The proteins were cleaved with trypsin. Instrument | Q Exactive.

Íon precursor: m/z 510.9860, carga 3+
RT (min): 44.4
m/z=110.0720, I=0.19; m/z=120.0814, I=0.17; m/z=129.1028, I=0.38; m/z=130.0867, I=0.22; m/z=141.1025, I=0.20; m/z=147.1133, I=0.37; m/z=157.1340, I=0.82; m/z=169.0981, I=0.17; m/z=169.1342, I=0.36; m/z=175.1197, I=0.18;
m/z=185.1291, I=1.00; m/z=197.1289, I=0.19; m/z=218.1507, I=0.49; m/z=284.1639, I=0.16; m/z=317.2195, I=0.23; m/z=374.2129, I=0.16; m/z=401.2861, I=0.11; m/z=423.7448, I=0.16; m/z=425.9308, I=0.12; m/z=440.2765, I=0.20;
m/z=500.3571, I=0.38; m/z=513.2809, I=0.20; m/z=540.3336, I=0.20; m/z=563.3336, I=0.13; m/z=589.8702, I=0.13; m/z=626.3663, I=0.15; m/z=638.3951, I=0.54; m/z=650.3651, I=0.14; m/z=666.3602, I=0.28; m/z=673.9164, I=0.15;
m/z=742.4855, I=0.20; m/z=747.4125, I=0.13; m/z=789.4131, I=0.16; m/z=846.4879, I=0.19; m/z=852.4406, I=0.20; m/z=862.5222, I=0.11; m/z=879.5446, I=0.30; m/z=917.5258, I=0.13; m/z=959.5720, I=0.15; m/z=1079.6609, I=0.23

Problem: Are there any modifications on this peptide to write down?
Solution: No, nothing to report.

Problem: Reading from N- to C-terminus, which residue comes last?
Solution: K, lysine.

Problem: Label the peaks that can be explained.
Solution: 147.1133 (y1+ +K); 218.1507 (y2+ +A); 317.2195 (y3+ +V); 742.4855 (y7+); 879.5446 (y8+ +H); 440.2765 (y8++); 1079.6609 (y10+ +SL); 540.3336 (y10++); 589.8702 (y11++ +V); 638.3951 (y12++ +P); 425.9308 (y12+++); 673.9164 (y13++ +A); 185.1291 (b2+ +IA); 129.1028 (y1-H2O+); 130.0867 (y1-NH3+); 862.5222 (y8-NH3+); 157.1340 (a2+); 141.1025 (internal AP-CO); 169.0981 (internal AP); 169.1342 (internal PV-CO); 197.1289 (internal PV); 284.1639 (internal PVS); 110.0720 (Imm-H)

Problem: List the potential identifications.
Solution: IAAPVSLHNVVIVAK
Assignment confidence: 99%
Competing matches: none